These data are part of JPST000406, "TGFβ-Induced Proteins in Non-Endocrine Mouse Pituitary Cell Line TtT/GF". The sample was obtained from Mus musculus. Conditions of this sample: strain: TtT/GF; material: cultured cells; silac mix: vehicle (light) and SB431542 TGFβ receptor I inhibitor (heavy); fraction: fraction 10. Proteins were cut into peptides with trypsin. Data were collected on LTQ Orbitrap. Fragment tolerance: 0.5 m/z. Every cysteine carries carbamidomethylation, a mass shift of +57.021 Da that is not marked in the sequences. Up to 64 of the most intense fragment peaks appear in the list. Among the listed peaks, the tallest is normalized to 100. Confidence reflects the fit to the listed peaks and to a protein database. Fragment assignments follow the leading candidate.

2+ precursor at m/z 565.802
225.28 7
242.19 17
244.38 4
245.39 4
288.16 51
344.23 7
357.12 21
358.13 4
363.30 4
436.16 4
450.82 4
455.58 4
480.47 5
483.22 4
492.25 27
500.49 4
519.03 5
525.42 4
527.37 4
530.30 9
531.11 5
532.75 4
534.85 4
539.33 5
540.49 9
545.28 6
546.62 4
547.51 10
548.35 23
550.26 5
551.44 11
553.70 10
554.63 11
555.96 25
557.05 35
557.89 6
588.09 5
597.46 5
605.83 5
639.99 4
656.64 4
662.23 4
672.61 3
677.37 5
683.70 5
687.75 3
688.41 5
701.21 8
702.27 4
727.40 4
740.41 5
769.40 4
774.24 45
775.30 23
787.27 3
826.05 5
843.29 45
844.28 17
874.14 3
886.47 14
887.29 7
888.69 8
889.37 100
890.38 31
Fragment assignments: 242.19 (b2); 344.23 (y2); 357.12 (b3); 358.13 (b3 13C); 530.30 (y4); 557.05 (precursor-H2O++); 677.37 (y5); 688.41 (b6); 769.40 (b7-H2O); 774.24 (y6); 775.30 (y6 13C); 787.27 (b7); 889.37 (y7); 890.38 (y7 13C)
Potential peptides: {"LQDPFSVYR[Label:13C(6)]": "high, 99%"}
PTMs: a heavy SILAC label on R9
Molecular formula: C46[13C]6H77N13O15
Calculated monoisotopic mass: 1129.5863 Da
Intensity explained: 42%
Taxon: Mus musculus
Order not fixed by the main ion series: L1-Q2, Y8-R9